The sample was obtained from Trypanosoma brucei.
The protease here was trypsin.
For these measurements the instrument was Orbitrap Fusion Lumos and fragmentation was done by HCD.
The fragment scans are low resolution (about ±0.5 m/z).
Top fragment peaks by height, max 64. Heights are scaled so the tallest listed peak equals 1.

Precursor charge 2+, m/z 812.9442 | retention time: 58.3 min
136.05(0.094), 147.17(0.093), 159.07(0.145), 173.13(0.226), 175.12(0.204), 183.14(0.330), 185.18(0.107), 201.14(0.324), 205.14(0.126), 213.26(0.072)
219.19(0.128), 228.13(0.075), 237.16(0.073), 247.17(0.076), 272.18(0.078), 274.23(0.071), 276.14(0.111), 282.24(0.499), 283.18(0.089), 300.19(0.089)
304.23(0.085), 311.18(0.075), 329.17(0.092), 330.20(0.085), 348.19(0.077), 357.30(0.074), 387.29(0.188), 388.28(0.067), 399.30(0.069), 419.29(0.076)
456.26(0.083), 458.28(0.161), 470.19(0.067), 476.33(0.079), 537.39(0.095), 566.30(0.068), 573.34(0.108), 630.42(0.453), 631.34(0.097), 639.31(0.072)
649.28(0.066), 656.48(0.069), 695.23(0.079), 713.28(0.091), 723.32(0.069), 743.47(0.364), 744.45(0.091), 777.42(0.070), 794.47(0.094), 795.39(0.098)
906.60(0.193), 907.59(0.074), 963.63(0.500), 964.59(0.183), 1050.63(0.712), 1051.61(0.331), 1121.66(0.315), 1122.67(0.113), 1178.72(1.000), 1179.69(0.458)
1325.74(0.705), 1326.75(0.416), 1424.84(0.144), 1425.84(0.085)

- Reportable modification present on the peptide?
  No, nothing to report.

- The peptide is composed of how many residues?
  16 residues long.

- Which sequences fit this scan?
  VTVFGASGYLGGEIVR [99%]

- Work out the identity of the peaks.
  y1 +R (175.12); y2 +V (274.23); y3 +I (387.29); y5 +GE (573.34); y6 +G (630.42); y7 +L (743.47); y8 +Y (906.60); y9 +G (963.63); y10 +S (1050.63); y11 +A (1121.66); y12 +G (1178.72); y13 +F (1325.74); y14 +V (1424.84); y14++ (713.28); b2 +VT (201.14); b3 +V (300.19); b2-H2O (183.14); b3-H2O (282.24); a2 (173.13); a3 (272.18); a4 (419.29); a5 (476.33); imm(Y) (136.05); y3 iso1 (388.28); y6 iso1 (631.34); y7 iso1 (744.45); y8 iso1 (907.59); y9 iso1 (964.59); y10 iso1 (1051.61); y11 iso1 (1122.67); y12 iso1 (1179.69); y13 iso1 (1326.75); y14 iso1 (1425.84)

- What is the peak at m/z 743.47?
  That's y7 at m/z 743.47, in other words the last 7 residues (LGGEIVR), charge 1+.

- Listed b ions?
  b2 and b3.

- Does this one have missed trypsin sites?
  No, none.

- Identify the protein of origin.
  3-beta hydroxysteroid dehydrogenase/isomerase domain-containing protein (Tb10.05.0070, Q388N6), residues 96 to 111.